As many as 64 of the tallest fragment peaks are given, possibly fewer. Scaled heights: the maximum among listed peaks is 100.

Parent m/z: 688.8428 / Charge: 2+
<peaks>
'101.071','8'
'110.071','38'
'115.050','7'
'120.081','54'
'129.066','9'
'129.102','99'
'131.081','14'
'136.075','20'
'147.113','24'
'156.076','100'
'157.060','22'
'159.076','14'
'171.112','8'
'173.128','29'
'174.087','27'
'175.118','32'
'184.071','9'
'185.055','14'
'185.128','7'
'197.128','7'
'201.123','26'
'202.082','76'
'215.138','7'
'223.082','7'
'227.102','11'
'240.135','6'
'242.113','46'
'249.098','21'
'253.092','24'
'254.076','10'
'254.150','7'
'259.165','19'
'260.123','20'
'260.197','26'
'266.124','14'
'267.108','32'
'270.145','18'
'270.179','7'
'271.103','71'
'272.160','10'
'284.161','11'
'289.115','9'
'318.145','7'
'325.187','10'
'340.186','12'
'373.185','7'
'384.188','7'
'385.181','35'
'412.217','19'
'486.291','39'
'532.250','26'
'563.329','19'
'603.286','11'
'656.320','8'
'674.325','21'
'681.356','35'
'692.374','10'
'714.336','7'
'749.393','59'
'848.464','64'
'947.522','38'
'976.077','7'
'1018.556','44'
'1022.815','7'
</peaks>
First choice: NSSLTSLAAFTQH (firm)
Monoisotopic mass: 1375.6732 Da | Cleavages seen: 7 of 12 | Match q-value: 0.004 | Protein: Methyl-accepting chemotaxis protein (HMPREF9195_00325, A0AA87NN47) | Termini: one end was not made by the enzyme
Assignments: 101.071 [immonium Q]; 110.071 [immonium H]; 120.081 [immonium F]; 156.076 [y1]; 174.087 [a2]; 184.071 [b2-H2O]; 185.055 [b2-NH3]; 202.082 [b2]; 254.150 [int. SLA-H2O]; 266.124 [y2-H2O]; 267.108 [y2-NH3]; 271.103 [b3-H2O]; 272.160 [int. SLA]; 289.115 [b3]; 384.188 [b4-H2O]; 385.181 [y3]; 532.250 [y4]; 603.286 [y5]; 656.320 [y6-H2O]; 674.325 [y6]

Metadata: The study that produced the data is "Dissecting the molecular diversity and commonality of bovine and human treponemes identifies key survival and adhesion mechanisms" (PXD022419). Sample conditions: material: cell pellet. Protease: trypsin. The instrument used was Q Exactive.